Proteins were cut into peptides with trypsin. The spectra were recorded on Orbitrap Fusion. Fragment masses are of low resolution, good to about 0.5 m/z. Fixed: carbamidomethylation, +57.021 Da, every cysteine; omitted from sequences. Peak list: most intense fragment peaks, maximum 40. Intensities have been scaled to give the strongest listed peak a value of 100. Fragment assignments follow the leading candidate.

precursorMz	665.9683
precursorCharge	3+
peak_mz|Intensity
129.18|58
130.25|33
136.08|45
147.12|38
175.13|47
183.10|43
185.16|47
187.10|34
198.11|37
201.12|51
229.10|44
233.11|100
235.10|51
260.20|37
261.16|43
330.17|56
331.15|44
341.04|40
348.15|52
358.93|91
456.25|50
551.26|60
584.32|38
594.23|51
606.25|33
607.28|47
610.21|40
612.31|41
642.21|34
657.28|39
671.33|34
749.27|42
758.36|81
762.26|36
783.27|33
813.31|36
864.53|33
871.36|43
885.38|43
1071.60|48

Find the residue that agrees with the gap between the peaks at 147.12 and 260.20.
The two peaks differ by 113.08; this matches leucine or isoleucine (L/I), residue mass 113.08.

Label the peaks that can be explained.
[(551.26, "y(5)"), (348.15, "a(3)"), (201.12, "a(2)"), (456.25, "b(7)++"), (136.08, "immonium Y"), (229.10, "b(2)"), (610.21, "b(5)"), (147.12, "y(1)"), (260.20, "y(2)"), (762.26, "y(13)++"), (813.31, "y(7)")]

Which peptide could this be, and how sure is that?
LDFPHWDNSAM(ox)DGYALK
Posterior probability: 0.99

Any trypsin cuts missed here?
Count: 0.